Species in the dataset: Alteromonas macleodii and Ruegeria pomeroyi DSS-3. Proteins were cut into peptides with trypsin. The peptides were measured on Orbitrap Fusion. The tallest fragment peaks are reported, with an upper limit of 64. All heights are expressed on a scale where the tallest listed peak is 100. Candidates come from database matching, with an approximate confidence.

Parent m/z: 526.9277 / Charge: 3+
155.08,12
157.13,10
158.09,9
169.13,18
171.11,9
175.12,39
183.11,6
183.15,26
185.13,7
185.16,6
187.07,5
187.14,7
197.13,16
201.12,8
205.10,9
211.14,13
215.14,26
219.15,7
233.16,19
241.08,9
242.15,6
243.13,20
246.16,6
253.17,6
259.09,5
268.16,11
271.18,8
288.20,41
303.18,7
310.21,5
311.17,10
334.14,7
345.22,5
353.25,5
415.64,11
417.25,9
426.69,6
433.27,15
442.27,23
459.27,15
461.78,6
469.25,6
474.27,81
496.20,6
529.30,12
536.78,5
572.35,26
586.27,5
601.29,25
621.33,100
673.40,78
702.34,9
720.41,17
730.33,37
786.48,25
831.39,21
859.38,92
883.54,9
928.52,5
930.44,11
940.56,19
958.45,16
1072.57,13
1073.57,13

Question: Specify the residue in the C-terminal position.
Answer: Arginine (R).

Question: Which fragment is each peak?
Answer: y1 (175.12), y2 (288.20), y3 (417.25), y4 (474.27), y5 (621.33), y5++ (311.17), y6 (720.41), b5 (601.29), b6 (730.33), b7 (859.38), b8 (958.45), y1-NH3 (158.09), y2-NH3 (271.18), b2-NH3 (253.17), a6 (702.34), a7 (831.39), int GE (187.07), int FG (205.10), int EL-CO (215.14), int EE-H2O (241.08), int EL (243.13), int EE (259.09), int FGE (334.14)

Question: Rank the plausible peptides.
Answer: IRDSEEEVFGELR, firm
Probable second peptide in the scan: IGPLTINAVR, 2+, precursor 527.32. Ions: b2 (171.11), b3 (268.16), y3 (345.22), y4 (459.27), y5 (572.35), y6 (673.40), y7 (786.48), y9 (940.56)